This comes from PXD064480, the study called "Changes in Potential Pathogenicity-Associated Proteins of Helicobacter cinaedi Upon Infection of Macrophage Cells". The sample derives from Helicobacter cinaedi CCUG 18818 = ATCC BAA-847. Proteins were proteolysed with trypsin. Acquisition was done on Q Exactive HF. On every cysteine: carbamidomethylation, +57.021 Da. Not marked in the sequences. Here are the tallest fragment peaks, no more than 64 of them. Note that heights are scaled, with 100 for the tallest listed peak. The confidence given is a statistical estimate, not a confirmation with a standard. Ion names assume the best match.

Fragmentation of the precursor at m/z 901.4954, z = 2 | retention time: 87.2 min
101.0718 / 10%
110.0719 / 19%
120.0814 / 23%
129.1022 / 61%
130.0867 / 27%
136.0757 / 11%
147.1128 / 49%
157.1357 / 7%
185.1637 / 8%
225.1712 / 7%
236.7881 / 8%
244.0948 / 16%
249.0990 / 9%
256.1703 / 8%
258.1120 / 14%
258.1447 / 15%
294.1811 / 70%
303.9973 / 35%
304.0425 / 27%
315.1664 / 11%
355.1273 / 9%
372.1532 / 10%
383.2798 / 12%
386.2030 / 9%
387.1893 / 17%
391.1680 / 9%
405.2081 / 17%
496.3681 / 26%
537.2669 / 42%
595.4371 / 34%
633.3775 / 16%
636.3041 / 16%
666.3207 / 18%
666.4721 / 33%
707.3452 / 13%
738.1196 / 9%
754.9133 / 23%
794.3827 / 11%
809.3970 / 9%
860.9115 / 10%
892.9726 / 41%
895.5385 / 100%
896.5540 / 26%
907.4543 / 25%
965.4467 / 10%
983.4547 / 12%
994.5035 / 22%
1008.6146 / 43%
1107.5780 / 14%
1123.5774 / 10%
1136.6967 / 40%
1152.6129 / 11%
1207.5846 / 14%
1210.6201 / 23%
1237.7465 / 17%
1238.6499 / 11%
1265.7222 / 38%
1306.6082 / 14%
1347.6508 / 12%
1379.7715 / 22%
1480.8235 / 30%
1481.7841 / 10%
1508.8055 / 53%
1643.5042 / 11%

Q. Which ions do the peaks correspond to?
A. 101.0718 -> Imm-Q, 120.0814 -> Imm-F, 129.1022 -> y1-H2O, 130.0867 -> y1-NH3, 147.1128 -> y1, 244.0948 -> internal EN, 258.1120 -> internal QE, 294.1811 -> y2, 372.1532 -> internal QEN, 383.2798 -> b3, 405.2081 -> y3-H2O, 496.3681 -> b4, 537.2669 -> y4, 595.4371 -> b5, 666.3207 -> y5, 666.4721 -> b6, 754.9133 -> b14²⁺, 794.3827 -> y6, 892.9726 -> p-NH3²⁺, 895.5385 -> b9, 907.4543 -> y7, 1008.6146 -> b10, 1136.6967 -> b11, 1265.7222 -> b12, 1306.6082 -> y12, 1379.7715 -> b13, 1480.8235 -> a14, 1508.8055 -> b14

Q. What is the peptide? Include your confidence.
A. RLIIVAGGDLQENEFK
Assignment confidence: very high, 99%

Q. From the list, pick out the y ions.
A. y1, y2, y4, y5, y6, y7 and y12.

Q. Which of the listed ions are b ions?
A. b3, b4, b5, b6, b9, b10, b11, b12, b13 and b14.

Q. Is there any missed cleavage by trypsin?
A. Missed cleavage count: 1; located after R1.